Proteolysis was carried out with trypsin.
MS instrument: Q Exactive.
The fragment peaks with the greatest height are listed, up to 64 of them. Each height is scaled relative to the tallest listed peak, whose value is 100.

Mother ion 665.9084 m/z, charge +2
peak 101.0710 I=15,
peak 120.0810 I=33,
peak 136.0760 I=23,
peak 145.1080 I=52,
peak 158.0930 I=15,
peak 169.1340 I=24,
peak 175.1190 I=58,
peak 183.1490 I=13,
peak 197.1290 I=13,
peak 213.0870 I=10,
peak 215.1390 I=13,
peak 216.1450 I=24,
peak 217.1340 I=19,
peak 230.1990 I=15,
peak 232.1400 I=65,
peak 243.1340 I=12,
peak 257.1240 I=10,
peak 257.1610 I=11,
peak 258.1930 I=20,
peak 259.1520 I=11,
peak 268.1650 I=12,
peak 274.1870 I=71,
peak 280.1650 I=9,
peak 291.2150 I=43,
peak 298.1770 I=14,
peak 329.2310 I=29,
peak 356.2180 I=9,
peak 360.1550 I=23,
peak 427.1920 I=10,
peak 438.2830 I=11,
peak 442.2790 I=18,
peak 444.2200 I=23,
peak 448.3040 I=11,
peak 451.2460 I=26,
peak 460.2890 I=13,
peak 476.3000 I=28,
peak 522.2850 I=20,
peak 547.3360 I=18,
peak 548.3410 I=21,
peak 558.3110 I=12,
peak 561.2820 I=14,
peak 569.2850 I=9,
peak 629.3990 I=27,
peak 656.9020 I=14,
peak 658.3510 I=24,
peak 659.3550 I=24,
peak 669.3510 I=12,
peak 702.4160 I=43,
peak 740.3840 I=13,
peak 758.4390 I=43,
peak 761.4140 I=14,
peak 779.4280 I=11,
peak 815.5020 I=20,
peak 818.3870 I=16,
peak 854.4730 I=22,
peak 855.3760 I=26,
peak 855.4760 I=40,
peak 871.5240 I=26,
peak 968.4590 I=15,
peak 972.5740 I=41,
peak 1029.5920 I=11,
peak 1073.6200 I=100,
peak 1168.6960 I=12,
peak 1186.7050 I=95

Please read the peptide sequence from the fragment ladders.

Neutral mass 1329.802 Da (precursor m/z 665.9084, 2+).

y series read C-terminus first; origin at water plus a proton (19.018):
y1 175.1190: +156.1012 = R
y2 274.1870: +99.0680 = V
y? 629.3990: +355.2120 = an unassigned stretch
y? 758.4390: +129.0400 = E
y? 871.5240: +113.0850 = L/I
y? 972.5740: +101.0500 = T
y? 1073.6200: +101.0460 = T
Intact peptide (MH+) less the final y ion: 257.19 = L/I with the terminal +144.10

b-ion ladder, read starting at the N-terminus, from a single proton (1.007):
b1 258.1930: +257.1857 = L/I with the terminal +144.10
b3 460.2890: +202.0960 = a gap that fits A + M, or T + T (order open)
b5 702.4160: +242.1270 = a gap that fits E + L/I (order open)
b6 815.5020: +113.0860 = L/I

From b 815.5020, y 274.1870 and the neutral mass: 242.13 = a gap that fits E + L/I (order open)

Together the steps give (itraq4)-LTTLEL(242.13 Da)VR, with each open stretch written as its mass. Each L may be isoleucine.

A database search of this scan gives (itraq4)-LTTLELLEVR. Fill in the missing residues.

The gap of 242.13 is LE, calculated 242.127.
The peptide's calculated mass is 1329.799 Da.

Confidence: 0.99
Interpreted peaks:
- y9+, 1073.62
- y2+, 274.19
- y1+, 175.12
- tag ion, 145.11
- y6+, 758.44
- b5+, 702.42
- y8+, 972.57
- y5+, 629.40
- y7+, 871.52
- b6+, 815.50
- b1+, 258.19
- b3-H2O+, 442.28
- a1+, 230.20
- y1-NH3+, 158.09
- p-H2O++, 656.90
- b3+, 460.29
- y2-NH3+, 257.16
- internal LEL, 356.22